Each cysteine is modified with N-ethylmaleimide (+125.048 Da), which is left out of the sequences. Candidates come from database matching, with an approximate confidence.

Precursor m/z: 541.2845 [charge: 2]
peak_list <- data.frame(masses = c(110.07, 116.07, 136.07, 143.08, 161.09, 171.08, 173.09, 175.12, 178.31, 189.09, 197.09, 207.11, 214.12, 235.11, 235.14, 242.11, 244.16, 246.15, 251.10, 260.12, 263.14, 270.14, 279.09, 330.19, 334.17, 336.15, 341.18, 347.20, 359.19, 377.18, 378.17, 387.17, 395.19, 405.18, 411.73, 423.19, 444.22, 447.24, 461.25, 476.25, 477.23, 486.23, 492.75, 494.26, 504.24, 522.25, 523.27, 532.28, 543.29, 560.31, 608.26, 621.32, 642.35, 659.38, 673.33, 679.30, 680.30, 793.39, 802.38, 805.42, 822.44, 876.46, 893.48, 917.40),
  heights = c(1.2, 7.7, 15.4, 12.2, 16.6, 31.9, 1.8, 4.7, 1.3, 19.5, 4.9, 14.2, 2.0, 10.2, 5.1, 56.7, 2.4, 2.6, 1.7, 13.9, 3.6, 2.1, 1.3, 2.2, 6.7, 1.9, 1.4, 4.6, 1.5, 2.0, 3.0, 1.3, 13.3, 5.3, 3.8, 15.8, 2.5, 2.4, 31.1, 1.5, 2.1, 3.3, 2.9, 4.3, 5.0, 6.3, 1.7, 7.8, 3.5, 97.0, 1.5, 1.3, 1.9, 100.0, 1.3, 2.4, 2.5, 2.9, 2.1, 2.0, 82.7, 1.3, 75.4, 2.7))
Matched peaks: Y immonium 136.07 | a(2) 161.09 | b(2)-H2O 171.08 | int(TA) 173.09 | y(1) 175.12 | b(2) 189.09 | int(AY-CO) 207.11 | int(VN) 214.12 | int(AY) 235.11 | int(YV-CO) 235.14 | b(3)-H2O 242.11 | y(2) 246.15 | b(3) 260.12 | int(YV) 263.14 | y(6) 2+ 330.19 | int(AYV) 334.17 | int(TAY) 336.15 | y(3) 347.20 | a(4) 395.19 | b(4)-H2O 405.18 | y(7) 2+ 411.73 | b(4) 423.19 | y(4)-NH3 444.22 | y(8) 2+ 447.24 | y(4) 461.25 | int(YVVN) 476.25 | a(5) 494.26 | b(5)-H2O 504.24 | b(5) 522.25 | precursor-H2O 2+ 532.28 | y(5)-NH3 543.29 | y(5) 560.31 | b(6) 621.32 | y(6)-NH3 642.35 | y(6) 659.38 | y(7)-NH3 805.42 | y(7) 822.44 | y(8)-NH3 876.46 | y(8) 893.48
Proposed sequence: STAYVVNTAR
Certainty: 99%
PTMs: none
Molecular formula: C46H76N14O16
Precursor error: -1.8 ppm
Intensity explained: 91%

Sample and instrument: The study covers Yarrowia lipolytica and Rhodotorula toruloides. The sample: strain: IFO0880; material: cells; method: label-free data-dependent acquisition, Orbitrap Fusion Lumos. Enzymatic digestion was performed using trypsin. The data were collected using HCD fragmentation.